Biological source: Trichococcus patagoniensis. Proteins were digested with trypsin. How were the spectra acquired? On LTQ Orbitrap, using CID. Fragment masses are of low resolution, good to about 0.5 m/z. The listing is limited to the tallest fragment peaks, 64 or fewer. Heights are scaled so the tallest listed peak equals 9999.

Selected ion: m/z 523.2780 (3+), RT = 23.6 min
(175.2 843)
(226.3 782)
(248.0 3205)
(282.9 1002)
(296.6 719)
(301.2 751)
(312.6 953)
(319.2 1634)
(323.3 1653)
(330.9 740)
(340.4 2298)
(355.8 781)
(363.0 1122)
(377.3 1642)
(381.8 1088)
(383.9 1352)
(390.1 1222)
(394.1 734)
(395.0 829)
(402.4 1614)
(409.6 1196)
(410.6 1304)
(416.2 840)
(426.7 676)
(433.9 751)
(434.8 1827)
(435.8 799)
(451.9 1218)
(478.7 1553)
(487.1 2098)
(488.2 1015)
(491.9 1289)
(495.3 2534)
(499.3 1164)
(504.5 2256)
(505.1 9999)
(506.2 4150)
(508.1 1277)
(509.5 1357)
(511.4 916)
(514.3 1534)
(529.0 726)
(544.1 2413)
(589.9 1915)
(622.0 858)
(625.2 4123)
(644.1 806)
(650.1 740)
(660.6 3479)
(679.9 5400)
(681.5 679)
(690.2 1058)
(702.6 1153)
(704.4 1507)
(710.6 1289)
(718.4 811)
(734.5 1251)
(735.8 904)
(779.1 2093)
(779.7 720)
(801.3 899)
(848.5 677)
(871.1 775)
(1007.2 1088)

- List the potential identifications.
  C(+57.02)SAATAKVVYDAAIK [0.99]

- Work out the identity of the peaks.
  y6 679.9; y11 2+ 589.9; y12 2+ 625.2; y13 2+ 660.6; y14 2+ 704.4; b2 248.0; b7 690.2; b8 2+ 395.0; b6-H2O 544.1; b4 or y7 2+ 390.1